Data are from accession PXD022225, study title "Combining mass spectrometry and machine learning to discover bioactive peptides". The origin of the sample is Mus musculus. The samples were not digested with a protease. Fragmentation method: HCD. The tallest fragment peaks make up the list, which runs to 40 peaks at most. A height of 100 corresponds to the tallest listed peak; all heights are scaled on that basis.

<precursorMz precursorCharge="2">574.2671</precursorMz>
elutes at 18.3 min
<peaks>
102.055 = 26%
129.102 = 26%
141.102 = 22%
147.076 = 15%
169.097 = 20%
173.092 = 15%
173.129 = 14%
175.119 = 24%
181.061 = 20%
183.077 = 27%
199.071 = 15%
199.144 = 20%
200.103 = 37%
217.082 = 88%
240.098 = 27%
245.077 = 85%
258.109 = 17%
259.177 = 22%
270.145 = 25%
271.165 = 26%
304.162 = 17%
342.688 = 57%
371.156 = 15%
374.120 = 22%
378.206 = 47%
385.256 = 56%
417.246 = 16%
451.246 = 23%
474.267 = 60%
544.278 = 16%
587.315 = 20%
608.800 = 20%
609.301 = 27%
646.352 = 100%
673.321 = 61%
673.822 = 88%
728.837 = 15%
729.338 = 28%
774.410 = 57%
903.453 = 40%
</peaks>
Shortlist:
* DEEQATGLER | 99%
PTMs: none | Measured neutral mass: 1146.520 Da | Order not fixed by the main ion series: D1-E2, A5-T6
Labelled peaks: imm. E (102.06); y1 (175.12); a2 (217.08); b2 (245.08); y2 (304.16); b3 (374.12); y3 (417.25); y4 (474.27); y6 (646.35); y7 (774.41); y8 (903.45)